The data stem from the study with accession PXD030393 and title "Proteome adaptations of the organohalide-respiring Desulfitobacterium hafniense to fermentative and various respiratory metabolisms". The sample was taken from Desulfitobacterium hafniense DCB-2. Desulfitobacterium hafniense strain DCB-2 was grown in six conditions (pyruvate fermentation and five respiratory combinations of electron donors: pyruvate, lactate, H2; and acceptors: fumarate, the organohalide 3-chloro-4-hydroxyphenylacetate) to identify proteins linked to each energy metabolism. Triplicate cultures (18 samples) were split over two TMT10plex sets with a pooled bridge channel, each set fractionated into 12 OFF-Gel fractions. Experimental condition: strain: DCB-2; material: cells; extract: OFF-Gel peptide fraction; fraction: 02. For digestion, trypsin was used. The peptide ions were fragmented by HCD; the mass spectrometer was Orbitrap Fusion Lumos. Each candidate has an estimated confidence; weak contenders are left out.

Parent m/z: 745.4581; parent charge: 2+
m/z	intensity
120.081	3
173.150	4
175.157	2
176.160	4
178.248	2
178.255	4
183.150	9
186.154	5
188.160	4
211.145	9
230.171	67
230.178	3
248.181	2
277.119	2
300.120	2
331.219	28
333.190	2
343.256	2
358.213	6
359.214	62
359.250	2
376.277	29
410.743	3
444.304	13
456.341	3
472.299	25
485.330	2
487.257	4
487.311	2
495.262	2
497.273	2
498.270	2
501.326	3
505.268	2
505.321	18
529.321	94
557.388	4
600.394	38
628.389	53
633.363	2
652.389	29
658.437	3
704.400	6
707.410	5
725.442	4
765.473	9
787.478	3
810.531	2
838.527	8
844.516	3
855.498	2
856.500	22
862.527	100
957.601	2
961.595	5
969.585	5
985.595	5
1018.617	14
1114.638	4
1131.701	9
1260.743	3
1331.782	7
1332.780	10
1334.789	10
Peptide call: (+229.16)-EIGVPLFEK(+229.16) (0.99)
Modifications: a TMT 6/10/11-plex tag on the N-terminus and a TMT 6/10/11-plex tag on K9 | Formula: C65[13C]8H118N12[15N]2O18 | Precursor error: +3.9 ppm | Matched intensity: 83% | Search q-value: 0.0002 | Protein match: Transcriptional regulator, LysR family (Dhaf_0620, B8FV40) | Position in protein: 42-50 | Taxon: Desulfitobacterium hafniense | Measured neutral mass: 1488.902 Da | Residues the ladder does not order: none
Explained peaks: imm F = 120.081, PL-CO internal = 183.150, PL internal = 211.145, cleaved tag = 230.171, FE internal = 277.119, a1 = 331.219, PLF internal = 358.213, b1 = 359.214, y1-NH3 = 359.250, y1 = 376.277, a2 = 444.304, b2 = 472.299, PLFE internal = 487.257, y2-H2O = 487.311, a3 = 501.326, y2 = 505.321, b3 = 529.321, a4 = 600.394, b4 = 628.389, y3 = 652.389, b5 = 725.442, y4 = 765.473, a6 = 810.531, b6 = 838.527, y5-H2O = 844.516, y5 = 862.527, a7 = 957.601, y6 = 961.595, b7 = 985.595, y7 = 1018.617, b8 = 1114.638, y8 = 1131.701